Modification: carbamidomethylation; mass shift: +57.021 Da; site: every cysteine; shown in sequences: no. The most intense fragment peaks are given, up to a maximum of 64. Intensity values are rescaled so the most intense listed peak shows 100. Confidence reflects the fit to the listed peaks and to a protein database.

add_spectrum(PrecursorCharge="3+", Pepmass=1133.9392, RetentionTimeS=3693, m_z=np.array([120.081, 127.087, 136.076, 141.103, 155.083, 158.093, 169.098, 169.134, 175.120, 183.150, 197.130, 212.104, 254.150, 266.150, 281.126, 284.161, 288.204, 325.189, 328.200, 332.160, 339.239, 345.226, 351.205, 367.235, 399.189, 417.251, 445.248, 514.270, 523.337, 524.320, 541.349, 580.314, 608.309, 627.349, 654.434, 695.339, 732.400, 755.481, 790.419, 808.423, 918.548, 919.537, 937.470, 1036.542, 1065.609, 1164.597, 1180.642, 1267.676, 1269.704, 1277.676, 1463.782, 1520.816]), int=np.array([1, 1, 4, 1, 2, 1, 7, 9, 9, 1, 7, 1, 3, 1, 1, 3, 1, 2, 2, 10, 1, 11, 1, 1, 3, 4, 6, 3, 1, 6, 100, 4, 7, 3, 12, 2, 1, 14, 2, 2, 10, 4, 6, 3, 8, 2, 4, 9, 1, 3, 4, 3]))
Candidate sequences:
1) PAYLYSLEVQLTAQTSLGPVSDFYTLPVGIR as its M+1 isotope (0.90)
Backbone bonds with an ion: 22 of 30 | Protein match: Beta-glucuronidase (GUSB, P08236) | Location: 297-327 | Taxon: Homo sapiens | Residues the ladder does not order: P1-A2, T12-L17, P19-V20, P27-V28
Fragment matches:
  175.120 y1
  288.204 y2
  345.226 y3
  541.349 y5
  654.434 y6
  755.481 y7
  918.548 y8
  1065.609 y9
  1180.642 y10
  1267.676 y11
  1463.782 y13
  732.400 y13 2+
  1520.816 y14
  169.098 b2
  332.160 b3
  445.248 b4
  608.309 b5
  695.339 b6
  808.423 b7
  937.470 b8
  1036.542 b9
  1164.597 b10
  1277.676 b11
  158.093 y1-NH3
  328.200 y3-NH3
  524.320 y5-NH3
  790.419 b7-H2O
  141.103 a2
  417.251 a4
  580.314 a5
  127.087 internal GP-CO
  155.083 internal GP
  169.134 internal PV-CO
  197.130 internal PV
  254.150 internal GPV
  266.150 internal PVS-H2O
  284.161 internal PVS
  367.235 internal LGPV
  399.189 internal PVSD
  120.081 immonium F
  136.076 immonium Y

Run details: Material from Homo sapiens was analysed. Protease for the digest: trypsin. Fragmentation by HCD.